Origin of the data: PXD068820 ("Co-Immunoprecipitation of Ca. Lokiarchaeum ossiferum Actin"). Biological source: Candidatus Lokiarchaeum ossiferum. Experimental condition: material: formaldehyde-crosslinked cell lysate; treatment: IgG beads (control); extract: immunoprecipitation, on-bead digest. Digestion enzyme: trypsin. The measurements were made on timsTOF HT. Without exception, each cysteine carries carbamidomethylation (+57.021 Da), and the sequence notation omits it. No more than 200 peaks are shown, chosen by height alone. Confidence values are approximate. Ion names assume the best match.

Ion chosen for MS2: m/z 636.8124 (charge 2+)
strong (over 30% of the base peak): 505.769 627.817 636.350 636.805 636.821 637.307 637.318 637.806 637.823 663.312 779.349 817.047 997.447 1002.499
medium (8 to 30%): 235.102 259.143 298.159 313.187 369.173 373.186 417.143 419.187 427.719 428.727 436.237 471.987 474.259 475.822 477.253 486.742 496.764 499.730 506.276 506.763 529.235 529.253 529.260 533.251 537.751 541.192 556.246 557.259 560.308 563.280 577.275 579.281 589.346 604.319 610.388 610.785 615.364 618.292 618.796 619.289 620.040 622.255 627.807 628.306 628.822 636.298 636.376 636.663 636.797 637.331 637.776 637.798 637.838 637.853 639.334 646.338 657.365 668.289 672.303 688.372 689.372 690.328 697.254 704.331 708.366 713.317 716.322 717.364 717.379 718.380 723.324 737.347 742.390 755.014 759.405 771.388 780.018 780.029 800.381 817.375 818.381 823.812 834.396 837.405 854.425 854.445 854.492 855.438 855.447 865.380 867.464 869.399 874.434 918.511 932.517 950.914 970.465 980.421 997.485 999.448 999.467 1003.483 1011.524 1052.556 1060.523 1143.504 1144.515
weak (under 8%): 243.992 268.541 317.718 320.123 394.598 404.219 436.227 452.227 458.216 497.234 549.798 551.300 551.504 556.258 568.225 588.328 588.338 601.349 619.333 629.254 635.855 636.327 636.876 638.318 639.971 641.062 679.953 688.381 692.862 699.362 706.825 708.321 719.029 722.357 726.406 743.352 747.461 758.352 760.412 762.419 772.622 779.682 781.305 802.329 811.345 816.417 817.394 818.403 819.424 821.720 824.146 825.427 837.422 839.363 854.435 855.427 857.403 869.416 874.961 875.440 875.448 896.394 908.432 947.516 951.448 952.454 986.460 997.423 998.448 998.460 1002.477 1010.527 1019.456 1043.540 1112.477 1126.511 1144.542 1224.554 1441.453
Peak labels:
  404.219 y3
  588.338 y5
  717.379 y6
  854.445 y7
  427.719 y7++
  477.253 y8++
  1010.527 y9
  505.769 y9++
  563.280 y10++
  320.123 b3
  419.187 b4
  556.246 b5
  869.399 b8
  997.485 b9
  1126.511 b10
  458.216 y4-NH3
  699.362 y6-H2O
  837.405 y7-NH3
  496.764 y9-H2O++
  235.102 a2
  627.807 precursor-H2O++
  628.306 precursor-NH3++
  506.276 y9++ iso1
  718.380 y6 iso1
Proposed sequence: FDGVHELAQEK - high
PTMs: none | Formula: C56H85N15O19 | Theoretical neutral mass: 1271.6146 Da | Error: -3.4 ppm | Bond coverage: 9 of 10 | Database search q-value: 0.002 | Protein: Glutamate dehydrogenase (NEF87_004432, A0ABY6HZ48) | Protein positions: 381-391 | Precursor neutral mass: 1271.610 Da | Cleavage: one end was not made by the enzyme | Residues the ladder does not order: L7-A8